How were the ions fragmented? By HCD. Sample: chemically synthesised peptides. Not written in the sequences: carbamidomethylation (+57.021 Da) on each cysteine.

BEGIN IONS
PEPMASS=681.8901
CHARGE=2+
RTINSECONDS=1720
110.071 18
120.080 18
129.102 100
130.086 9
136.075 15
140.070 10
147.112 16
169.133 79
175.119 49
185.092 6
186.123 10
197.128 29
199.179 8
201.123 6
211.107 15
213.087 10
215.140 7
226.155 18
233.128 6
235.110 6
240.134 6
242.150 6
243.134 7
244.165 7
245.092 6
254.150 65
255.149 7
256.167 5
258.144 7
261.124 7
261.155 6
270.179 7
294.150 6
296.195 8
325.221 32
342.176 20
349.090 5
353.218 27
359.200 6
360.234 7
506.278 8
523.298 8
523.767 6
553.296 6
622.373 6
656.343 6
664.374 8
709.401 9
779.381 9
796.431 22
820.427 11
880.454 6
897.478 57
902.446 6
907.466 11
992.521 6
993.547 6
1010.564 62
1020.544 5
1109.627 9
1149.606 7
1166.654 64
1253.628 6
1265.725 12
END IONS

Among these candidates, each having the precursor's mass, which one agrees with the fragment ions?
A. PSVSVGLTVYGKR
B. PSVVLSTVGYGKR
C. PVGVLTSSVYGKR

(C)
Ion matches (b and y): 6 for A, 5 for B and 14 for C.

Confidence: very high
Annotated peaks: y1 = 175.119 | y3 = 360.234 | y4 = 523.298 | y5 = 622.373 | y6 = 709.401 | y7 = 796.431 | y8 = 897.478 | y9 = 1010.564 | y10 = 1109.627 | y11 = 1166.654 | y12 = 1265.725 | b2 = 197.128 | b3 = 254.150 | b4 = 353.218 | y4-NH3 = 506.278 | y8-NH3 = 880.454 | a2 = 169.133 | a3 = 226.155 | a4 = 325.221 | internal-GK = 186.123 | internal-LT = 215.140 | internal-VGV = 256.167 | internal-GVL = 270.179 | imm. Y = 136.075